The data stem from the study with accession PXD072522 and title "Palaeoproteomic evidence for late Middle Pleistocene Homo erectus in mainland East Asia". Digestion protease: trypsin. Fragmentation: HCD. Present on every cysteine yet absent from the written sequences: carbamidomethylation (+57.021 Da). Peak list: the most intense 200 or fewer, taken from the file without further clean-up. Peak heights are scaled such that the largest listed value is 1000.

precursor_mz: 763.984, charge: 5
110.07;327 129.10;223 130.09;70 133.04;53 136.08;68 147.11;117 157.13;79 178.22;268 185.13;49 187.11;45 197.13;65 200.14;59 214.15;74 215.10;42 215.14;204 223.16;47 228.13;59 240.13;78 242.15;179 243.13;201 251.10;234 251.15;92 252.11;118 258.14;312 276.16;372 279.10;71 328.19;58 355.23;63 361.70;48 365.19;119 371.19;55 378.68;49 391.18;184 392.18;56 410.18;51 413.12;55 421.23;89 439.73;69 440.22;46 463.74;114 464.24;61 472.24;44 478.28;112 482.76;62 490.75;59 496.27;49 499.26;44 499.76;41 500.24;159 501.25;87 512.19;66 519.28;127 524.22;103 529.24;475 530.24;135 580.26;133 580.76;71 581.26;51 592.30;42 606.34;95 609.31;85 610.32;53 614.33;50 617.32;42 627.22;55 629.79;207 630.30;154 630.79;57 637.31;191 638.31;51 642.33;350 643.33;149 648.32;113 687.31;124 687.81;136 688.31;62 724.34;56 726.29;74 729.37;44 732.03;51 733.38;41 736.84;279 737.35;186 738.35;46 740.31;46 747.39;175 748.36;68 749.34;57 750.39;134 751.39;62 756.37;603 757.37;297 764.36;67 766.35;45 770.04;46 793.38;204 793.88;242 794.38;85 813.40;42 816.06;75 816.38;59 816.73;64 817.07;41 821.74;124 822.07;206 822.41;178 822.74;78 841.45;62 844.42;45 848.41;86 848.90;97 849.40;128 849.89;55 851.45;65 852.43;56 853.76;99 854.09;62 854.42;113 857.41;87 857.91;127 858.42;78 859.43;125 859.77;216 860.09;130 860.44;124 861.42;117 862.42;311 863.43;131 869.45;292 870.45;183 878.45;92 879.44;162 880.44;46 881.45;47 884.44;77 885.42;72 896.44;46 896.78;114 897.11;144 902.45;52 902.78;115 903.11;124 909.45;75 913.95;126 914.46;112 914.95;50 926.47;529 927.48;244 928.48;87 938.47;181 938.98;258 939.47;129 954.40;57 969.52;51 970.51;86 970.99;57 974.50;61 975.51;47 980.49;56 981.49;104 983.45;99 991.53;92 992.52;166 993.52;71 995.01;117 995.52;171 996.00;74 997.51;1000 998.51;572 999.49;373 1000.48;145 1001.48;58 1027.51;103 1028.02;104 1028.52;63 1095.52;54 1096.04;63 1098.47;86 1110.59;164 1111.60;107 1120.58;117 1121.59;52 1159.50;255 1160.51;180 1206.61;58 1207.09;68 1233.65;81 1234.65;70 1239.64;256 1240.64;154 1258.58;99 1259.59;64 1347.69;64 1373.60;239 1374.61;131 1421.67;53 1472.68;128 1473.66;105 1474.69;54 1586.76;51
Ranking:
1. DYIHINIGALELSAN[+0.9840]HNILQIVDVCHDVEKDEK (75%)
2. DYIHINIGALELSANHNILQIVDVCHDVEKDEK isolated at M+1 (15%)
The extra dalton could be deamidation or an isotope peak.
Measured neutral mass: 3814.884 Da
Peak annotations, assuming the first:
  147.11 y1
  276.16 y2
  391.18 y3
  519.28 y4
  648.32 y5
  747.39 y6
  862.42 y7
  999.49 y8
  500.24 y8++
  1159.50 y9
  580.26 y9++
  1258.58 y10
  629.79 y10++
  1373.60 y11
  687.31 y11++
  1472.68 y12
  736.84 y12++
  793.38 y13++
  857.41 y14++
  913.95 y15++
  970.51 y16++
  1027.51 y17++
  1096.04 y18++
  822.07 y21+++
  859.77 y22+++
  902.78 y23+++
  279.10 b2
  529.24 b4
  642.33 b5
  756.37 b6
  378.68 b6++
  869.45 b7
  926.47 b8
  463.74 b8++
  997.51 b9
  499.26 b9++
  1110.59 b10
  1239.64 b11
  938.98 b17++
  129.10 y1-H2O
  130.09 y1-NH3
  258.14 y2-H2O
  630.30 y5-H2O
  729.37 y6-H2O
  365.19 y6-H2O++
  844.42 y7-H2O
  848.41 y14-H2O++
  848.90 y14-NH3++
  851.45 b7-H2O
  852.43 b7-NH3
  909.45 b8-NH3
  980.49 b9-NH3
  490.75 b9-NH3++
  251.10 a2
  501.25 a4
  614.33 a5
  841.45 a7
  969.52 a9
  157.13 int AL-CO
  185.13 int AL
  187.11 int VD-CO
  200.14 int IN-CO
  214.15 int LQ-CO
  215.10 int VD
  215.14 int LE-CO
  223.16 int IH-CO
  228.13 int IN
  242.15 int LQ
  243.13 int LE
  251.15 int IH
  252.11 int HN
  328.19 int IVD
  371.19 int GALE
  413.12 int CHD
  478.28 int IHIN
  512.19 int DVCH
  110.07 immonium H
  133.04 immonium C(cam)
  136.08 immonium Y
  392.18 y3 13C
  464.24 b8++ 13C
  499.76 b9++ 13C
  530.24 b4 13C
  580.76 y9++ 13C
  581.26 y9++ 13C2
  643.33 b5 13C
  687.81 y11++ 13C
  688.31 y11++ 13C2
  737.35 y12++ 13C
  757.37 b6 13C
  793.88 y13++ 13C
  794.38 y13++ 13C2
  822.41 y21+++ 13C
  822.74 y21+++ 13C2
  849.40 y14-NH3++ 13C
  857.91 y14++ 13C
  863.43 y7 13C
  870.45 b7 13C
  903.11 y23+++ 13C
  914.46 y15++ 13C
  927.48 b8 13C
  928.48 b8 13C2
  939.47 b17++ 13C
  998.51 b9 13C
  1028.02 y17++ 13C
  1028.52 y17++ 13C2
  1111.60 b10 13C
  1160.51 y9 13C
  1240.64 b11 13C
  1374.61 y11 13C